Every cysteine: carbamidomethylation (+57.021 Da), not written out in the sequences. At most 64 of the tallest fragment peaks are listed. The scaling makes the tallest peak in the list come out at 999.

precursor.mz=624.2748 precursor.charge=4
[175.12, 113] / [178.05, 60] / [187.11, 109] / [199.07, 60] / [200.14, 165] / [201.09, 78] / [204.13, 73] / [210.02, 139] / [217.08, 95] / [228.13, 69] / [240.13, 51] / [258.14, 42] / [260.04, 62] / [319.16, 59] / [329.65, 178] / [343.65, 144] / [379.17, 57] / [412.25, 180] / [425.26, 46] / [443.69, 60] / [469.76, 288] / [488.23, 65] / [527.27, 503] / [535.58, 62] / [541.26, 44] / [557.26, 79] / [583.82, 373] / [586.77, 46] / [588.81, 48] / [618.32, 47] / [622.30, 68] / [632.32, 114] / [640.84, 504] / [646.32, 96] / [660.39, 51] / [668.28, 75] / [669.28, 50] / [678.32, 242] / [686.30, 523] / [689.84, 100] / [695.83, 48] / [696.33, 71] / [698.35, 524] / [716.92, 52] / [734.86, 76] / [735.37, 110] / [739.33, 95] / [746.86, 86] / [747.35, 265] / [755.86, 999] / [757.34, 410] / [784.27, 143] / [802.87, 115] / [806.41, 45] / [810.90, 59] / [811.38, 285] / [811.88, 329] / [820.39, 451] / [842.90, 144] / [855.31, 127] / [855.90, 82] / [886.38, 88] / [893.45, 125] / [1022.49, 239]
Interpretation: KETES(+79.97)EAEDDNLDDLERHLR
Estimated confidence: 80%
Could also be: KET(+79.97)ESEAEDDNLDDLERHLR [20%]
Taxon: Mus musculus | Neutral mass: 2493.070 Da
Peaks accounted for (best match):
[175.12, 113] = y1 / [178.05, 60] = unknown / [187.11, 109] = unknown / [199.07, 60] = unknown / [200.14, 165] = internal NL-CO / [201.09, 78] = internal EA / [204.13, 73] = unknown / [210.02, 139] = unknown / [217.08, 95] = unknown / [228.13, 69] = internal NL / [240.13, 51] = b2-H2O / [258.14, 42] = b2 / [260.04, 62] = unknown / [319.16, 59] = unknown / [329.65, 178] = unknown / [343.65, 144] = b6-H3PO4^2 / [379.17, 57] = b7-H3PO4^2 / [412.25, 180] = y6^2 / [425.26, 46] = y3 / [443.69, 60] = b8-H3PO4^2 / [469.76, 288] = y7^2 / [488.23, 65] = b4 / [527.27, 503] = y8^2 / [535.58, 62] = unknown / [541.26, 44] = unknown / [557.26, 79] = b5-H3PO4 / [583.82, 373] = y9^2 / [586.77, 46] = unknown / [588.81, 48] = unknown / [618.32, 47] = unknown / [622.30, 68] = unknown / [632.32, 114] = y10-NH3^2 / [640.84, 504] = y10^2 / [646.32, 96] = unknown / [660.39, 51] = unknown / [668.28, 75] = unknown / [669.28, 50] = unknown / [678.32, 242] = unknown / [686.30, 523] = b6-H3PO4 / [689.84, 100] = y11-NH3^2 / [695.83, 48] = unknown / [696.33, 71] = unknown / [698.35, 524] = y11^2 / [716.92, 52] = unknown / [734.86, 76] = unknown / [735.37, 110] = unknown / [739.33, 95] = unknown / [746.86, 86] = y12-H2O^2 / [747.35, 265] = y12-NH3^2 / [755.86, 999] = y12^2 / [757.34, 410] = b7-H3PO4 / [784.27, 143] = b6 / [802.87, 115] = unknown / [806.41, 45] = unknown / [810.90, 59] = unknown / [811.38, 285] = y13-H2O^2 / [811.88, 329] = y13-NH3^2 / [820.39, 451] = y13^2 / [842.90, 144] = unknown / [855.31, 127] = b7 / [855.90, 82] = y14^2 / [886.38, 88] = b8-H3PO4 / [893.45, 125] = unknown / [1022.49, 239] = unknown

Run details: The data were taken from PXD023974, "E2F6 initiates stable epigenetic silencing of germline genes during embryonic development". Species of origin: Mus musculus. Instrument for these spectra: Q Exactive Plus.